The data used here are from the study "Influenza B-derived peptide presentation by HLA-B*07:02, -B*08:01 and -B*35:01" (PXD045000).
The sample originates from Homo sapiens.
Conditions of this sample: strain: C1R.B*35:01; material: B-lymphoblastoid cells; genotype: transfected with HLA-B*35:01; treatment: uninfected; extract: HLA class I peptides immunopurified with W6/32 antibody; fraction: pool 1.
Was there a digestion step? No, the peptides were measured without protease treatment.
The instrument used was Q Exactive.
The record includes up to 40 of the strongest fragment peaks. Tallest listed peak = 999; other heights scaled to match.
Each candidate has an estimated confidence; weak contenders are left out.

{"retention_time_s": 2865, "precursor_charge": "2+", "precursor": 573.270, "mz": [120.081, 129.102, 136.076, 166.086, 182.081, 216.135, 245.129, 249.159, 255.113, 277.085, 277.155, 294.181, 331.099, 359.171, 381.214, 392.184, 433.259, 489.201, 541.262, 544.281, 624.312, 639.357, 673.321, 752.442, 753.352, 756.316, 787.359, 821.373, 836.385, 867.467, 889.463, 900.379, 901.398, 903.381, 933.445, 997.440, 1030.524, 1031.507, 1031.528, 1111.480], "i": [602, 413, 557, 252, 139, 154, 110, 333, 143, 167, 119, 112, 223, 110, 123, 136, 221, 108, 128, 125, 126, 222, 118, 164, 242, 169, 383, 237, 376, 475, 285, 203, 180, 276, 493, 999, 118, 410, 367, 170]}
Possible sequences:
1. NPFNEYSKF: high
Formula: C54H72N12O16 | Calculated monoisotopic mass: 1144.5189 Da | Explained intensity: 24% | Backbone bonds with an ion: 6 of 8 | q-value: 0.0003 | Protein: Target of rapamycin complex 2 subunit MAPKAP1 (MAPKAP1, Q9BPZ7) | Location: 155-163
Assignments: 120.081 = imm. F, 136.076 = imm. Y, 166.086 = y1, 277.155 = y2-NH3, 294.181 = y2, 359.171 = b3, 381.214 = y3, 544.281 = y4, 673.321 = y5, 787.359 = y6
Looks chimeric with: IYDLVDRHL [z=2] - 392.184 = b3, 639.357 = y5, 752.442 = y6, 867.467 = y7